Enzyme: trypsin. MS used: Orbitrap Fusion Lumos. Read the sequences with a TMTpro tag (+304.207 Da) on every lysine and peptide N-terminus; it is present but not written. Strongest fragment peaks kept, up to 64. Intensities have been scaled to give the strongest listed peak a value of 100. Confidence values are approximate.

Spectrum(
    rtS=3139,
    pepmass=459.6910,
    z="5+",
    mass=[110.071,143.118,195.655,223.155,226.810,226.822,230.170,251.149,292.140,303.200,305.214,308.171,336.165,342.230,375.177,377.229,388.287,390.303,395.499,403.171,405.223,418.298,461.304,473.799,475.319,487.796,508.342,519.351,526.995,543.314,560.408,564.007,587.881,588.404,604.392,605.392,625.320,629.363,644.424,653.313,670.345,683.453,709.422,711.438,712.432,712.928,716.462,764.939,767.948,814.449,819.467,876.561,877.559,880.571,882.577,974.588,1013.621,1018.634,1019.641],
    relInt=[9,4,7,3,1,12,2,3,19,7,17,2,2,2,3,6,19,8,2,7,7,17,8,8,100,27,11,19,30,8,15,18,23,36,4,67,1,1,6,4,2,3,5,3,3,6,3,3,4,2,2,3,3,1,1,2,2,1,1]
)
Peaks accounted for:
508.34	y2 +GK
605.39	y3 +P
303.20	y3++
519.35	y4++ +K
587.88	y5++ +H
644.42	y6++ +I
527.00	y9+++ +PGH
418.30	b1 +I
475.32	b2 +G
588.40	b3 +I
716.46	b4 +Q
390.30	a1
560.41	a3
223.16	int(HI-CO)
251.15	int(HI)
292.14	int(PGH)
308.17	int(GHI)
405.22	int(PGHI)
683.45	int(IHK)
974.59	int(PGHIHK)
110.07	immonium H
305.21	whole tag
Match: IGIQPGHIHKPGK, probability 0.99
Mods: only the fixed ones
Molecular formula: C87[13C]21H179N23[15N]6O24
Calculated monoisotopic mass: 2293.4204 Da
Share of listed intensity explained: 68%
Bonds covered: 9 of 12
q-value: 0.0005
Measured neutral mass: 2293.419 Da